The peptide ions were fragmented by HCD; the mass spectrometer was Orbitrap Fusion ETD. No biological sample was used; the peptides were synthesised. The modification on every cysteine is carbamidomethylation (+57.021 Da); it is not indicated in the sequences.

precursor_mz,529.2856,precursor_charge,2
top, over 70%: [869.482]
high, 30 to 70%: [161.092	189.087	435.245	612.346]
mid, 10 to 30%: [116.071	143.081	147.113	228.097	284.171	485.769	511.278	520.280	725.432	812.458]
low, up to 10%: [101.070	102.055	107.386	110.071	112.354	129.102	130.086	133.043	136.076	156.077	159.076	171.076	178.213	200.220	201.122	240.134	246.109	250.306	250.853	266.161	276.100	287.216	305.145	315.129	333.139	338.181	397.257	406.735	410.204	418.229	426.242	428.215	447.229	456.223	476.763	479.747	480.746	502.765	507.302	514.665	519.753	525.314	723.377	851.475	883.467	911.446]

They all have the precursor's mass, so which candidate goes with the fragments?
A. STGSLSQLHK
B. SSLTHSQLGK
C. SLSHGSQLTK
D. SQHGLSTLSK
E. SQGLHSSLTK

Option: A; peptide: STGSLSQLHK. Ion matches (b and y): 15 for A, 5 for B, 5 for C, 4 for D and 4 for E.

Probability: 99%
Peak assignments: y8 869.48, y8^2 435.25, y5 612.35, b2 189.09, a2 161.09, precursor-H2O^2 520.28, y6 725.43, y9^2 485.77, y7 812.46, y2 284.17, y1 147.11, b3-H2O 228.10, y8-H2O 851.48, b2-H2O 171.08, y9-H2O^2 476.76, immonium H 110.07, b4-H2O 315.13, b4 333.14, y1-H2O 129.10, y3 397.26, b9 911.45, y8-H2O^2 426.24, y4 525.31, y7^2 406.74, b5-H2O 428.22, y2-H2O 266.16, y1-NH3 130.09, b3 246.11, a9 883.47, a4 305.15, b9-H2O^2 447.23, SL internal 201.12, y4-H2O 507.30, TG internal 159.08, immonium Q 101.07